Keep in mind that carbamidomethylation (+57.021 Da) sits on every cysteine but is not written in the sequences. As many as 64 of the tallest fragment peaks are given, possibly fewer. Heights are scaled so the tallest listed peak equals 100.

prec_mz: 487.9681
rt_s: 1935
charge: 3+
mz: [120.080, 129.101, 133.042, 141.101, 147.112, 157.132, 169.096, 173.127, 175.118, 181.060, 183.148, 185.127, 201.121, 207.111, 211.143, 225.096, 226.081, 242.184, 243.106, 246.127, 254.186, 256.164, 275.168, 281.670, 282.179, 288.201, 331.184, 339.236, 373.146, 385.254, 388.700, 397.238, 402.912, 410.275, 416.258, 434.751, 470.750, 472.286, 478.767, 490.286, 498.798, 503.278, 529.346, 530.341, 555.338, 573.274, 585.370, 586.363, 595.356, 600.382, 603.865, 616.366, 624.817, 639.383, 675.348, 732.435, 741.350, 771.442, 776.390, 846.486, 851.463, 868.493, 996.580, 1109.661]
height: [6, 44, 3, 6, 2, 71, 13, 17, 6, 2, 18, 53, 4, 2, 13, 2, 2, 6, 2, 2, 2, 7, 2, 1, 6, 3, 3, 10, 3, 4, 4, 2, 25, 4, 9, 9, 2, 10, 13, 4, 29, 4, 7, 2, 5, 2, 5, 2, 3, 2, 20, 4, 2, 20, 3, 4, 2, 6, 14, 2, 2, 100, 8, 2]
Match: ALAPIKPGNALQLR
Posterior probability: 99%
Modified residues: none
Formula: C66H116N20O17
Calculated monoisotopic mass: 1460.8827 Da
Precursor error: -0.2 ppm
Bond coverage: 11 of 13
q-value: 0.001
Neutral mass: 1460.882 Da
Marked peaks:
175.118  y1
288.201  y2
416.258  y3
529.346  y4
600.382  y5
771.442  y7
868.493  y8
434.751  y8 2+
996.580  y9
498.798  y9 2+
1109.661  y10
555.338  y10 2+
603.865  y11 2+
402.912  y11 3+
639.383  y12 2+
185.127  b2
256.164  b3
851.463  y8-NH3
490.286  y9-NH3 2+
595.356  y11-NH3 2+
157.132  a2
141.101  internal AP-CO
169.096  internal AP
183.148  internal PI-CO
211.143  internal PI
242.184  internal IK
243.106  internal GNA
282.179  internal LAP
339.236  internal PIK
410.275  internal APIK

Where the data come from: The protease used was trypsin. Spectra were acquired by HCD fragmentation; the instrument was Orbitrap Exploris 480.